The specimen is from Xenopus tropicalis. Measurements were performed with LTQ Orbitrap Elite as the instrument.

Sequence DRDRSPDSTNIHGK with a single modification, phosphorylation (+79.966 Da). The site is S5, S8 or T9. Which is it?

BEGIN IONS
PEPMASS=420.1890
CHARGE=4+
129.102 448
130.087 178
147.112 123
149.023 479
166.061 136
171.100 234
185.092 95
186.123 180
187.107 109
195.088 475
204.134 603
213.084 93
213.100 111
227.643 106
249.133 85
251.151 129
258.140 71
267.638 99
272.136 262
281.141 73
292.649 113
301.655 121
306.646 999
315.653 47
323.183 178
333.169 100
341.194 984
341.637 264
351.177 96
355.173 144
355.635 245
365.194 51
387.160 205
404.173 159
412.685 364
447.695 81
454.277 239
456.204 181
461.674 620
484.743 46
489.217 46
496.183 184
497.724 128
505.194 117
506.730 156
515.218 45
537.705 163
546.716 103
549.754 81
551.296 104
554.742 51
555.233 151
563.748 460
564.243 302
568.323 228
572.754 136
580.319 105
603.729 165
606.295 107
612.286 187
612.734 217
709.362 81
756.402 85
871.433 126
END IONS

Result: site S5, DRDRS[Phospho]PDSTNIHGK. The evidence from b5^2 at 355.635, b7^2 at 461.674 and y8 at 871.433 fits S5 and not S8. What is seen for b5^2 at 355.635, b7^2 at 461.674 and y8 at 871.433 fits S5 and does not fit T9.

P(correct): 0.99
Labelled peaks: y1-18 (129.102); y1-17 (130.087); y1 (147.112); y3^2 (171.100); int. PD-28 (185.092); y2-18 (186.123); y2-17 (187.107); int. HG (195.088); y2 (204.134); int. PD (213.084); y4^2 (227.643); int. IH (251.151); b2 (272.136); b5-98^2 (306.646); y3-18 (323.183); y3 (341.194); b6-98^2 (355.173); b5^2 (355.635); int. NIH (365.194); b3 (387.160); b7-98^2 (412.685); y4 (454.277); b8-98^2 (456.204); b7^2 (461.674); y9^2 (484.743); b8-18^2 (496.183); b8^2 (505.194); b9-98^2 (506.730); int. PDSTN (515.218); b9-18^2 (546.716); y5-17 (551.296); b10-98^2 (563.748); b10-98^2 isotope (564.243); y5 (568.323); b10-18^2 (603.729); b5-98 (612.286); b10^2 (612.734); y7 (756.402); y8 (871.433)